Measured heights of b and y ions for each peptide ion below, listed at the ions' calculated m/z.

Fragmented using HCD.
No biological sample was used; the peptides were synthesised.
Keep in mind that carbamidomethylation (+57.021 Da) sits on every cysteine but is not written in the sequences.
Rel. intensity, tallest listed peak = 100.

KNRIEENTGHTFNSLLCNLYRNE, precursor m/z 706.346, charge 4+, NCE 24
148.060 100 = y1 | 262.103 21 = y2 | 418.204 17 = y3 |
484.716 15 = y7^2 | 541.258 16 = y8^2 | 543.597 39 = b14^3 |
581.268 78 = y4 | 618.987 18 = b16^3 | 641.316 17 = y10^2 |
672.330 16 = b17^3 | 694.352 30 = y5 | 698.338 13 = y11^2 |
710.345 28 = b18^3 | 748.039 18 = b19^3 | 771.376 17 = b13^2 |
808.395 29 = y6 | 814.892 72 = b14^2 | 854.427 35 = b21^3 |
871.434 89 = b15^2 | 892.442 76 = b22^3 | 927.977 87 = b16^2 |
968.425 35 = y7 | 985.506 53 = b8 | 1081.510 19 = y8

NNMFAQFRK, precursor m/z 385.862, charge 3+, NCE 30
147.113 38 = y1 | 229.093 14 = b2 | 289.674 9 = y4^2 |
303.214 10 = y2 | 325.193 100 = y5^2 | 398.727 78 = y6^2 |
450.282 61 = y3 | 464.247 10 = y7^2 | 578.341 56 = y4 |
649.378 77 = y5 | 796.446 32 = y6

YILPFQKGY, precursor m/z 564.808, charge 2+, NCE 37
182.081 8 = y1 | 239.103 4 = y2 | 277.155 100 = b2 |
367.198 62 = y3 | 370.192 46 = y6^2 | 390.239 2 = b3 |
426.734 2 = y7^2 | 495.256 19 = y4 | 642.325 24 = y5 |
739.377 63 = y6 | 852.461 21 = y7

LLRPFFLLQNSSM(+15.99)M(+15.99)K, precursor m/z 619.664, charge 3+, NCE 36
147.113 5 = y1 | 192.142 1 = b3^2 | 227.175 6 = b2 |
294.148 16 = y2 | 308.127 2 = y5^2 | 314.202 2 = b5^2 |
383.277 27 = b3 | 387.737 8 = b6^2 | 429.178 3 = y7^2 |
441.184 8 = y3 | 444.279 9 = b7^2 | 480.329 1 = b4 |
500.821 2 = b8^2 | 528.216 13 = y4 | 564.850 1 = b9^2 |
615.248 17 = y5 | 627.398 30 = b5 | 729.291 19 = y6 |
774.466 100 = b6 | 857.349 8 = y7 | 887.550 86 = b7 |
970.433 2 = y8 | 1000.634 20 = b8 | 1128.693 3 = b9

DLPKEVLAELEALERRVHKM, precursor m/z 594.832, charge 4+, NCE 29
150.058 24 = y1 | 229.118 35 = b2 | 413.745 10 = y6^2 |
415.212 13 = y3 | 454.266 7 = b4 | 461.263 8 = y11^3 |
498.274 8 = b9^2 | 504.277 8 = y12^3 | 527.956 20 = y13^3 |
565.651 6 = y14^3 | 570.327 12 = y9^2 | 583.309 9 = b5 |
634.848 30 = y10^2 | 682.377 25 = b6 | 684.386 12 = y17^3 |
691.390 40 = y11^2 | 716.737 100 = y18^3 | 743.090 16 = b19^3 |
755.912 44 = y12^2 | 791.430 74 = y13^2 | 795.461 45 = b7 |
847.972 8 = y14^2 | 995.541 7 = b9

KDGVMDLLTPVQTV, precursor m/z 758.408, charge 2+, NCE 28
118.086 17 = y1 | 219.134 54 = y2 | 244.129 5 = b2 |
347.193 23 = y3 | 400.219 5 = b4 | 487.255 5 = b9^2 |
531.260 8 = b5 | 535.781 7 = b10^2 | 543.314 69 = y5 |
585.315 5 = b11^2 | 644.361 28 = y6 | 646.286 11 = b6 |
649.345 13 = b12^2 | 699.869 31 = b13^2 | 759.371 11 = b7 |
872.455 44 = b8 | 973.502 100 = b9 | 1169.623 48 = b11 |
1297.682 25 = b12

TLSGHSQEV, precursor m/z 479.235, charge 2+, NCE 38
118.086 78 = y1 | 215.139 100 = b2 | 247.129 8 = y2 |
356.175 9 = b7^2 | 375.187 7 = y3 | 496.251 20 = b5 |
583.283 26 = b6 | 599.278 50 = y5 | 656.300 14 = y6 |
711.342 21 = b7 | 743.332 100 = y7 | 840.385 14 = b8 |
856.416 8 = y8

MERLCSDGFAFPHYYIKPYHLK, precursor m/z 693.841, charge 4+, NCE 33
147.113 21 = y1 | 209.099 7 = b3^2 | 260.197 16 = y2 |
261.090 10 = b2 | 329.190 15 = y5^2 | 345.657 7 = b5^2 |
397.256 12 = y3 | 417.191 12 = b3 | 446.686 9 = b7^2 |
475.197 6 = b8^2 | 486.935 13 = y11^3 | 530.276 11 = b4 |
535.957 8 = y12^3 | 548.731 5 = b9^2 | 560.319 6 = y4 |
657.372 60 = y5 | 681.372 46 = y10^2 | 690.306 13 = b5 |
695.019 6 = y17^3 | 729.898 100 = y11^2 | 777.338 5 = b6 |
785.467 15 = y6 | 803.432 34 = y12^2 | 838.951 37 = y13^2 |
856.371 9 = b14^2 | 881.106 9 = y21^3 | 892.365 28 = b7 |
898.551 10 = y7 | 912.485 8 = y14^2 | 940.996 12 = y15^2 |
949.387 60 = b8 | 998.509 8 = y16^2 | 1061.614 23 = y8 |
1096.455 14 = b9 | 1167.492 23 = b10 | 1224.678 23 = y9 |
1314.561 8 = b11 | 1458.789 9 = y11

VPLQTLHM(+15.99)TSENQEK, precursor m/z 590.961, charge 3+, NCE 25
147.113 5 = y1 | 197.128 19 = b2 | 276.155 3 = y2 |
310.213 3 = b3 | 395.235 11 = b7^2 | 418.193 1 = y7^2 |
438.271 4 = b4 | 468.752 14 = b8^2 | 491.711 9 = y8^2 |
518.257 3 = y4 | 519.276 4 = b9^2 | 539.319 1 = b5 |
560.240 11 = y9^2 | 562.792 2 = b10^2 | 616.782 6 = y10^2 |
627.313 1 = b11^2 | 647.299 5 = y5 | 652.403 2 = b6 |
667.306 23 = y11^2 | 684.335 2 = b12^2 | 731.336 43 = y12^2 |
734.332 9 = y6 | 748.364 3 = b13^2 | 787.878 93 = y13^2 |
789.462 5 = b7 | 812.885 2 = b14^2 | 835.379 16 = y7 |
836.404 100 = y14^2 | 982.415 9 = y8 | 1119.474 4 = y9

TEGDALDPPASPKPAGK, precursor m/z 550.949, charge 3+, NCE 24
147.113 3 = y1 | 231.098 39 = b2 | 288.119 3 = b3 |
342.706 1 = y7^2 | 372.224 2 = y4 | 403.146 6 = b4 |
426.751 3 = y9^2 | 474.183 5 = b5 | 475.277 100 = y10^2 |
532.790 16 = y11^2 | 587.267 11 = b6 | 589.332 12 = y12^2 |
597.372 2 = y6 | 624.851 11 = y13^2 | 682.364 5 = y14^2 |
684.404 2 = y7 | 702.294 7 = b7 | 710.875 75 = y15^2 |
755.441 2 = y8 | 775.396 3 = y16^2 | 852.494 5 = y9 |
949.547 16 = y10 | 1064.573 2 = y11

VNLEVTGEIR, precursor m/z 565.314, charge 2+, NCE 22
175.119 5 = y1 | 214.119 100 = b2 | 288.203 10 = y2 |
327.203 37 = b3 | 402.217 1 = y7^2 | 417.246 4 = y3 |
456.245 39 = b4 | 458.759 21 = y8^2 | 474.267 36 = y4 |
515.780 14 = y9^2 | 555.314 20 = b5 | 575.315 99 = y5 |
656.361 8 = b6 | 674.383 97 = y6 | 713.383 1 = b7 |
803.426 85 = y7 | 842.425 2 = b8 | 916.510 92 = y8 |
955.509 2 = b9 | 1030.553 12 = y9

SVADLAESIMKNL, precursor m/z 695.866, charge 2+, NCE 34
132.102 16 = y1 | 187.108 3 = b2 | 258.145 44 = b3 |
373.172 53 = b4 | 486.256 31 = b5 | 630.319 20 = b12^2 |
905.476 58 = y8 | 1018.560 57 = y9 | 1133.587 100 = y10